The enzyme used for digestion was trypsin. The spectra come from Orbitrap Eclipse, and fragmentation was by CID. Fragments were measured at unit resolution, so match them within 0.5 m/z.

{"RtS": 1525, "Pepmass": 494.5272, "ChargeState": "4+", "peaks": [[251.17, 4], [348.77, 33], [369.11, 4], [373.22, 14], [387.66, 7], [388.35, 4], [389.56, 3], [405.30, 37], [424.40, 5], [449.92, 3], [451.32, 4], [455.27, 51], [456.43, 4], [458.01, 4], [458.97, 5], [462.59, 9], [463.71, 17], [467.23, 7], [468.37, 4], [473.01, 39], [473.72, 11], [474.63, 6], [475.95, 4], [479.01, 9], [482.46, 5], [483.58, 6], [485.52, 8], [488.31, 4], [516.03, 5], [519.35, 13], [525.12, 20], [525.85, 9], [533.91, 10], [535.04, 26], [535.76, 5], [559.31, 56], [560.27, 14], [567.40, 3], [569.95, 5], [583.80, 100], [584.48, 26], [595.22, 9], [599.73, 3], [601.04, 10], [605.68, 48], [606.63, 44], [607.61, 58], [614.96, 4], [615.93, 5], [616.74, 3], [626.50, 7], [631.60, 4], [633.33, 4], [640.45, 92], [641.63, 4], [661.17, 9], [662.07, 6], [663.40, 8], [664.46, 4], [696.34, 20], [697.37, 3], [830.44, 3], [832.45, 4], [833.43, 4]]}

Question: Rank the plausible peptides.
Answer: [TMTpro]-K[TMTpro]GDQELHGEPTR
Reliability: firm, 99%
Could also be: n/a

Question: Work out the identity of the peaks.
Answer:
583.80 → b5 2+
640.45 → b6 2+
559.31 → y5
455.27 → b3 2+
473.01 → b7 3+
405.30 → y7 2+
348.77 → y6 2+
535.04 → b9 3+
696.34 → y6
373.22 → y3
560.27 → y5 isotope
519.35 → b4 2+
601.04 → b11 3+
533.91 → y9 2+
697.37 → y6 isotope